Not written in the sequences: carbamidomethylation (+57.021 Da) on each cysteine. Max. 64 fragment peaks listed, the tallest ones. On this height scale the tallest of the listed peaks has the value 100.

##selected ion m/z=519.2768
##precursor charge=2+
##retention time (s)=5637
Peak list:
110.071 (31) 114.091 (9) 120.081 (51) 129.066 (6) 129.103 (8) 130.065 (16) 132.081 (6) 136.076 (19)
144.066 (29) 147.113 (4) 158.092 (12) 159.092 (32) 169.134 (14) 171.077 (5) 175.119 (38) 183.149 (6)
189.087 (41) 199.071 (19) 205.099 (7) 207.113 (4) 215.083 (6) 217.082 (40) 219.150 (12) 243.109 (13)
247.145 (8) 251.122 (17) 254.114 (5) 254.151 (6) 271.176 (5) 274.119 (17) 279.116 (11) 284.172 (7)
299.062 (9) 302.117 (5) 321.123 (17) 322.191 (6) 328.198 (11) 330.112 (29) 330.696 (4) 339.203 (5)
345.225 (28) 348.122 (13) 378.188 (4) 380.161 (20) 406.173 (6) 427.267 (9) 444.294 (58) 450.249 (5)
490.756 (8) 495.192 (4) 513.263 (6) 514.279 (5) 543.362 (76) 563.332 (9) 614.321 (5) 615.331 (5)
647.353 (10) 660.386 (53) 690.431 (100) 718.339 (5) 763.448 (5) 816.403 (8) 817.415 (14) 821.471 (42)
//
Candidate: DTMFVVGLR (confidence 99%)
Modifications: none
Elemental formula: C46H76N12O13S
Theoretical neutral mass: 1036.5376 Da
Precursor error: +1.4 ppm
Share of listed intensity explained: 58%
Cleavages seen: 6 of 8
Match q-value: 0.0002
Fragment ions:
120.081,F immonium
158.092,y1-NH3
175.119,y1
189.087,a2
199.071,b2-H2O
217.082,b2
219.150,int(FV-CO)
247.145,int(FV)
251.122,int(MF-CO)
271.176,y2-NH3
279.116,int(MF)
328.198,y3-NH3
330.112,b3-H2O
345.225,y3
348.122,b3
378.188,int(MFV)
427.267,y4-NH3
444.294,y4
495.192,b4
543.362,y5
690.431,y6
821.471,y7

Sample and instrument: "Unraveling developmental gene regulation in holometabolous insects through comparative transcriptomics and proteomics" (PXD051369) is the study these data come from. Sample: Bombyx mori. Protease: trypsin. The instrument in this experiment was Orbitrap Exploris 480; ions were fragmented by HCD.